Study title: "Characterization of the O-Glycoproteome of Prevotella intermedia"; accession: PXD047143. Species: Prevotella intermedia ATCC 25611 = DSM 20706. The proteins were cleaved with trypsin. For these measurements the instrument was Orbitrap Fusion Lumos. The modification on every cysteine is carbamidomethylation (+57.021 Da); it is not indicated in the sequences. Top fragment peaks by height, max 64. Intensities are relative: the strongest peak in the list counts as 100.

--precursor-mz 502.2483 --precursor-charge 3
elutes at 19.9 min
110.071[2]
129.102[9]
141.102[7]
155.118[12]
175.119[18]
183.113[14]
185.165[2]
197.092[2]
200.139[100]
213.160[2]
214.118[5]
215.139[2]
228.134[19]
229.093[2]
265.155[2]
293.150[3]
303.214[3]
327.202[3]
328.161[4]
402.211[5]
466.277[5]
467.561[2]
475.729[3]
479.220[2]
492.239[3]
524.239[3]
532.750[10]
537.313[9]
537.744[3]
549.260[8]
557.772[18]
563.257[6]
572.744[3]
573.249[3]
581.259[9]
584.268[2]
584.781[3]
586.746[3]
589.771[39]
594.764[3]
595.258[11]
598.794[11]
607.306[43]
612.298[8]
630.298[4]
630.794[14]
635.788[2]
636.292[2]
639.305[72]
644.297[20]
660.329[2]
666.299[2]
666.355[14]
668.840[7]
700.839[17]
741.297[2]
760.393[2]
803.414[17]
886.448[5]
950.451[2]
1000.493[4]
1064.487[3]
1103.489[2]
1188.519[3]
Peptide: NIVNNM(+15.99)HEAYKR (very strong, 99%)
Mods: oxidation on M6
Elemental formula: C63H101N21O20S
Share of listed intensity explained: 71%
What each peak is: 110.07 -> imm H, 175.12 -> y1, 185.17 -> internal-IV-CO, 200.14 -> a2, 213.16 -> internal-IV, 214.12 -> internal-VN, 228.13 -> b2, 229.09 -> internal-NN, 303.21 -> y2, 327.20 -> b3, 328.16 -> internal-VNN, 402.21 -> y6²⁺, 466.28 -> y3, 475.73 -> y7²⁺, 524.24 -> y8-NH3²⁺, 532.75 -> y8²⁺, 537.31 -> y4, 557.77 -> y9-CH4SO²⁺, 581.26 -> y9-NH3²⁺, 589.77 -> y9²⁺, 607.31 -> y10-CH4SO²⁺, 630.30 -> y10-H2O²⁺, 630.79 -> y10-NH3²⁺, 639.31 -> y10²⁺, 666.36 -> y5, 803.41 -> y6, 886.45 -> y7-CH4SO, 950.45 -> y7, 1000.49 -> y8-CH4SO, 1064.49 -> y8